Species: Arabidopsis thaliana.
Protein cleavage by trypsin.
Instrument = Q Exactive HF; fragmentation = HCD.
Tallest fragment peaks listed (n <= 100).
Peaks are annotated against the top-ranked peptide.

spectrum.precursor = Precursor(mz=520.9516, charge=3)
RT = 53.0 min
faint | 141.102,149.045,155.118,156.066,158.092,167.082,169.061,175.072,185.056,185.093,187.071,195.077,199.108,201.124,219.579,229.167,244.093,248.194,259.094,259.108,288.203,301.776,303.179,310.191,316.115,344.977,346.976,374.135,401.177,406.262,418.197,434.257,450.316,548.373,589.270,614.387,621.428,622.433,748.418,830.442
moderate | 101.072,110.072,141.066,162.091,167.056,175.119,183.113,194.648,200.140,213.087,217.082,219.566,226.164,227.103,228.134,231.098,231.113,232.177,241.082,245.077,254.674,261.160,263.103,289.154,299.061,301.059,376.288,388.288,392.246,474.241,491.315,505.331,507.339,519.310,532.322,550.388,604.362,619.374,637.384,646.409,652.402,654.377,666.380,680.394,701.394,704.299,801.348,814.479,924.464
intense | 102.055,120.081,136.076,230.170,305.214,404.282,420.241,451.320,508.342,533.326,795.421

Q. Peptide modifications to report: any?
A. Yes. The peptide carries the following: a TMTpro tag on the N-terminus and a TMTpro tag on K8.

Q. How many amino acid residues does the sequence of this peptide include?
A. It contains 8 residues.

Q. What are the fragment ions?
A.
102.055	imm(E)
120.081	imm(F)
169.061	EG-H2O internal
187.071	EG internal
217.082	DE-CO internal
226.164	y1++
231.098	EE-CO internal
241.082	EE-H2O internal
245.077	DE internal
254.674	y2++
259.094	EE internal
263.103	FD internal
305.214	intact tag
310.191	y3-H2O++
316.115	EEG internal
376.288	a1+
404.282	b1+
451.320	y1+
491.315	y2-NH3+
505.331	a2+
508.342	y2+
533.326	b2+
619.374	y3-H2O+
637.384	y3+
652.402	a3+
680.394	b3+
748.418	y4-H2O+
795.421	b4+
924.464	b5+

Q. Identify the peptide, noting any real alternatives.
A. (tmtpro)-VEFDEEGK(tmtpro)
P(correct): 99%

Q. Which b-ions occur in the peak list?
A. b1, b2, b3, b4 and b5.